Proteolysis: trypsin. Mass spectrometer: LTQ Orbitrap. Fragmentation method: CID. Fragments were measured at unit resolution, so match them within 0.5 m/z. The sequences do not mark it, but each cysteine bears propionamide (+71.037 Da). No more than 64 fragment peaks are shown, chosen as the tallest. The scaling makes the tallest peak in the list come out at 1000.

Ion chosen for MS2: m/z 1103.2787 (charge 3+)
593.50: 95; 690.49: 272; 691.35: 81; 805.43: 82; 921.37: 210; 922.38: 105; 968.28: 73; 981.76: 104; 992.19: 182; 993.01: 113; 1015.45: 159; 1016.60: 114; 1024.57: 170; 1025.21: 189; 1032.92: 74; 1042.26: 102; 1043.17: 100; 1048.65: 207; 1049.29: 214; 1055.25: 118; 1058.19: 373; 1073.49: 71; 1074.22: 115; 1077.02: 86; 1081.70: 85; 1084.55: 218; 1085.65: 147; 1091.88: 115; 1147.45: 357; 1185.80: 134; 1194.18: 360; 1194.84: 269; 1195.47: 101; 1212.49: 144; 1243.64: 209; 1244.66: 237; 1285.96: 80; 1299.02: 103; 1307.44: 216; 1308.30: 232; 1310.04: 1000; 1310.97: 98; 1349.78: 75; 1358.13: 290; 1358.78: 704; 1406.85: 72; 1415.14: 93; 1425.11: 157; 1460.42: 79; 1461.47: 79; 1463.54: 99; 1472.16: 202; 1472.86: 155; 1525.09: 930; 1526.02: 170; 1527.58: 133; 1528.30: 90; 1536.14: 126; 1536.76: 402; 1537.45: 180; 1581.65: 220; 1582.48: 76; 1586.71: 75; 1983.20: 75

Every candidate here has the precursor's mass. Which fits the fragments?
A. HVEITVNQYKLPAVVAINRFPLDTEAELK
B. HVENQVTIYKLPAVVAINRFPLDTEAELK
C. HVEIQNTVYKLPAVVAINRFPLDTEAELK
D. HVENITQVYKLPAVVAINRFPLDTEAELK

D, which is HVENITQVYKLPAVVAINRFPLDTEAELK. The matched b and y ions number 21 for A, 21 for B, 22 for C and 25 for D.

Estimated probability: 0.99
Peak labels: 593.50: b5+; 690.49: y6+; 691.35: y6+ isotope; 805.43: y7+; 921.37: b8+; 922.38: b8+ isotope; 981.76: y26+++; 992.19: y18++; 1015.45: y9+; 1016.60: y9+ isotope; 1048.65: y19++; 1073.49: b19++; 1084.55: b9+; 1085.65: b9+ isotope; 1147.45: b20++; 1194.18: y21++; 1212.49: b10+; 1310.04: b23++; 1358.13: y24++; 1415.14: y25++; 1425.11: b25++; 1460.42: b26++; 1472.16: y26++; 1525.09: b27++; 1536.76: y27++; 1581.65: b28++; 1983.20: y18+